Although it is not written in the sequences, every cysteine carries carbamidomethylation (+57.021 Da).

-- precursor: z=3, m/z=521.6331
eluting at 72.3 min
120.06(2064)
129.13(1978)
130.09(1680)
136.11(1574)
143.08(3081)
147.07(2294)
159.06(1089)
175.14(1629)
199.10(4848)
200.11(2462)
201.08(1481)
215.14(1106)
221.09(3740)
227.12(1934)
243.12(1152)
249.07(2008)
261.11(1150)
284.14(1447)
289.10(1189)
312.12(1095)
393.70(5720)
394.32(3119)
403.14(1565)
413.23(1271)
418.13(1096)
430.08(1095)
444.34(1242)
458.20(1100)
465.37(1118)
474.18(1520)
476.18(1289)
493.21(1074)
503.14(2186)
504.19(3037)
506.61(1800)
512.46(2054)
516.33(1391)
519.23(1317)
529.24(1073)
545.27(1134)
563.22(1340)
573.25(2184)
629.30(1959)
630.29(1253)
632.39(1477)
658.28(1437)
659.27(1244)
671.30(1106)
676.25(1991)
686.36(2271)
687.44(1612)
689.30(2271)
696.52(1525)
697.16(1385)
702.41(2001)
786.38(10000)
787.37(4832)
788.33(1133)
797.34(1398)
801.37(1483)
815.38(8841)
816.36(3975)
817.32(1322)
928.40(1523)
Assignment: TFVTNLTPGITSLAK
Assignment confidence: 99%
PTMs: none
Formula: C71H119N17O22
Calculated mass: 1561.8716 Da
Mass error: +3.8 ppm
Source protein: Vinculin (A0A913WQC0)
Position in protein: 158-172
Precursor neutral mass: 1561.877 Da
Order taken from the database: T1-F2, V3-N5, S12-A14
Peaks accounted for: 147.07 is y1 | 418.13 is y4 | 519.23 is y5 | 632.39 is y6 | 689.30 is y7 | 786.38 is y8 | 393.70 is y8++ | 444.34 is y9++ | 249.07 is b2 | 563.22 is b5 | 676.25 is b6 | 573.25 is b11++ | 221.09 is a2 | 658.28 is b6-H2O or y13++ | 120.06 is Imm-F | 787.37 is y8 isotope

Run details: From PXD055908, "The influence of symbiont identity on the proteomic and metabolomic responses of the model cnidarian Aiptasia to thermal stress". This one is from Exaiptasia diaphana. Sample details: material: host tissue fraction (symbionts removed). Enzyme: trypsin. Mass spectrometer: Orbitrap Fusion Lumos. Fragmentation method: HCD. MS2 resolution: low (0.5 m/z tolerance).